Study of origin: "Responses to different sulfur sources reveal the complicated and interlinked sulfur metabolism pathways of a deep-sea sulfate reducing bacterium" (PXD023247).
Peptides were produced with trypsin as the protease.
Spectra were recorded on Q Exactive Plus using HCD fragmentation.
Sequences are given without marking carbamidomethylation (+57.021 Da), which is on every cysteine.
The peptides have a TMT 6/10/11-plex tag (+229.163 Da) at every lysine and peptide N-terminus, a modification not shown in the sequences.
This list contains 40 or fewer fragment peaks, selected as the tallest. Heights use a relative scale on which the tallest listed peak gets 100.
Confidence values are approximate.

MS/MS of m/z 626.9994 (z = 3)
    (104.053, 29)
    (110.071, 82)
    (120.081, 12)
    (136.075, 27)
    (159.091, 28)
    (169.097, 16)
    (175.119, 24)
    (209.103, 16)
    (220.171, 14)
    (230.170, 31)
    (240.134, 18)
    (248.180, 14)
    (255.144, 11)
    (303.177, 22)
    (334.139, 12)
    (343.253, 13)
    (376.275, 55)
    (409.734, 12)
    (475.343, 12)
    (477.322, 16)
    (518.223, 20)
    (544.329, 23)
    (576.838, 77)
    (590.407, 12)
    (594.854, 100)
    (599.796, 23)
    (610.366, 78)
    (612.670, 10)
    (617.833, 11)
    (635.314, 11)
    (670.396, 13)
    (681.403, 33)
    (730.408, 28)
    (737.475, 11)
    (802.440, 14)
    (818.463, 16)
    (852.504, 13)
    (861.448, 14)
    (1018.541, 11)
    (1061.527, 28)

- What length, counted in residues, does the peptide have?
  Residues: 14.

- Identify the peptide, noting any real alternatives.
  SLNWMAEHAPQLPR
Confidence in the match: confident

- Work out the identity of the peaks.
  104.053 -> imm M | 110.071 -> imm H | 159.091 -> imm W | 169.097 -> internal AP | 175.119 -> y1 | 209.103 -> internal HA | 230.170 -> cleaved tag | 255.144 -> y2-NH3 | 409.734 -> y7++ | 544.329 -> b3 | 599.796 -> b8++ | 610.366 -> y5 | 635.314 -> b9++ | 681.403 -> y6 | 730.408 -> b4 | 818.463 -> y7 | 861.448 -> b5 | 1018.541 -> y9 | 1061.527 -> b7

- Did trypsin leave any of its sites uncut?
  None were missed.